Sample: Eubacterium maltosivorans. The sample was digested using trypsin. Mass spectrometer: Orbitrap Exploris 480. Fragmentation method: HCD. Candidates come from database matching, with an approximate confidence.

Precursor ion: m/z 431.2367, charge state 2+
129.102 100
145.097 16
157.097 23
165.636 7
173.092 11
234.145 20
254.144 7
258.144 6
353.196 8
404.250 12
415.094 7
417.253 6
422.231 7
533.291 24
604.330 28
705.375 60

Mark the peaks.
234.145 is y2 +SK, 404.250 is y4 +GI, 533.291 is y5 +E, 604.330 is y6 +A, 705.375 is y7 +T, 353.196 is y7 2+, 157.097 is b2 +GV, 258.144 is b3 +T, 129.102 is a2, 422.231 is parent-H2O 2+, 145.097 is int. TA-CO, 173.092 is int. TA

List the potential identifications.
- GVTAEGISK, confident, 99%

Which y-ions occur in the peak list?
y2, y4, y5, y6 and y7.